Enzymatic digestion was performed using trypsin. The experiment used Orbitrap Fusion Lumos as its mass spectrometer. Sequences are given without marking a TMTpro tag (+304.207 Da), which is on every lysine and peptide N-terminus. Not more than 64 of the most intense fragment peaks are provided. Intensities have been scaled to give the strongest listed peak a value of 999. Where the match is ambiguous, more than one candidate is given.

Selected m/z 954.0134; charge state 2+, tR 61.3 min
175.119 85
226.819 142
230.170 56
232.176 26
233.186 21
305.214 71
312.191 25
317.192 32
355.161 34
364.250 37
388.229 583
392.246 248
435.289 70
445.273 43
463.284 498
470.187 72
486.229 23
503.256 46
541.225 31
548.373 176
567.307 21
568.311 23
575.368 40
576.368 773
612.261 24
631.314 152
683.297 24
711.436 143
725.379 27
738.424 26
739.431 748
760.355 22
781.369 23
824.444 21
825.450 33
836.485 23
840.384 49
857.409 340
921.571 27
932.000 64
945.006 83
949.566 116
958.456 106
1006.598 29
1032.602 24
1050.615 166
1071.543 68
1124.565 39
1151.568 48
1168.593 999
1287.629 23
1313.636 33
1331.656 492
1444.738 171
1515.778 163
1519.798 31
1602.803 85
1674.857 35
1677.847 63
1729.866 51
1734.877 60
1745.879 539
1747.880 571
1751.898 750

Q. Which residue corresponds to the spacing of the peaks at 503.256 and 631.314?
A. For a gap of 128.058, the match is glutamine (Q), with residue mass 128.059.

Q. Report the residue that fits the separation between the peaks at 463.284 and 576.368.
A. For a gap of 113.084, the match is leucine or isoleucine (L/I), with residue mass 113.084.

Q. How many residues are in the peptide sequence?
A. 15 residues long.

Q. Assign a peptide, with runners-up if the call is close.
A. SAIYPLTPEQDAAAR (firm, 99%)

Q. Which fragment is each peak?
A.
175.119 → y1
317.192 → y3
388.229 → y4
503.256 → y5
631.314 → y6
760.355 → y7
857.409 → y8
958.456 → y9
1071.543 → y10
1168.593 → y11
1331.656 → y12
1444.738 → y13
1515.778 → y14
392.246 → b1
463.284 → b2
576.368 → b3
739.431 → b4
836.485 → b5
949.566 → b6
1050.615 → b7
1519.798 → b11
486.229 → y5-17
840.384 → y8-17
1151.568 → y11-17
1313.636 → y12-18
445.273 → b2-18
1032.602 → b7-18
364.250 → a1
435.289 → a2
548.373 → a3
711.436 → a4
921.571 → a6
945.006 → precursor-18^2
312.191 → PLT internal
355.161 → PEQ internal
470.187 → PEQD internal
541.225 → PEQDA internal
612.261 → PEQDAA internal
305.214 → intact tag

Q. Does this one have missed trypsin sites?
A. No, none.

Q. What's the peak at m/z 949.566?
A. Peak at m/z 949.566, assigned b6: the first 6 residues (SAIYPL), charge 1+.

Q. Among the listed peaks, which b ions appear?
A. b1, b2, b3, b4, b5, b6, b7 and b11.

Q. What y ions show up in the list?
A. y1, y3, y4, y5, y6, y7, y8, y9, y10, y11, y12, y13 and y14.